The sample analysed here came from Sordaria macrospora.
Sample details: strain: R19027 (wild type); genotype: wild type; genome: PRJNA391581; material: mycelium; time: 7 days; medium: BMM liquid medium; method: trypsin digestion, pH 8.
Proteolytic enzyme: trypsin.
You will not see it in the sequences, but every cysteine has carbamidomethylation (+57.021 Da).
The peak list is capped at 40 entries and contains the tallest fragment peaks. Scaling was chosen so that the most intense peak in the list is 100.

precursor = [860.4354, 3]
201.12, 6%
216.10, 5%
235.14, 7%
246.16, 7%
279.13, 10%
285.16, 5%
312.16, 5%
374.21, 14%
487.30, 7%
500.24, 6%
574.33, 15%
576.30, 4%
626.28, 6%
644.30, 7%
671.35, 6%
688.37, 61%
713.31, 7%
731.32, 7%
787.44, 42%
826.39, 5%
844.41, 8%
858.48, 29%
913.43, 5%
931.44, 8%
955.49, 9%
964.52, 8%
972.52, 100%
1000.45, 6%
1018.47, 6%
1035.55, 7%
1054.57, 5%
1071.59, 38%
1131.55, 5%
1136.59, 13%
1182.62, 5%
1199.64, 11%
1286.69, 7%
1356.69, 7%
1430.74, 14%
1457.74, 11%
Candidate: ISETSGSSLSSLGSSQVNAVNSIQAR
Conf.: near certain, 99%
Alternative assignments: none
Monoisotopic mass: 2578.2835 Da
Intensity explained: 83%
Backbone bonds with an ion: 13 of 25
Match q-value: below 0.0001
Residues whose order the peaks leave open: I1-S2, E3-L12, G13-S14, A25-R26
Peak labels: 201.12: b2 | 216.10: int(SQ) | 246.16: y2 | 285.16: int(VNA) | 312.16: b3-H2O | 374.21: y3 | 487.30: y4 | 500.24: b5-H2O | 574.33: y5 | 644.30: b7-H2O | 671.35: y6-NH3 | 688.37: y6 | 731.32: b8-H2O | 787.44: y7 | 844.41: b9-H2O | 858.48: y8 | 931.44: b10-H2O | 955.49: y9-NH3 | 972.52: y9 | 1018.47: b11-H2O | 1054.57: y10-NH3 | 1071.59: y10 | 1131.55: b12-H2O | 1182.62: y11-NH3 | 1199.64: y11 | 1286.69: y12 | 1356.69: y13-NH3 | 1430.74: y14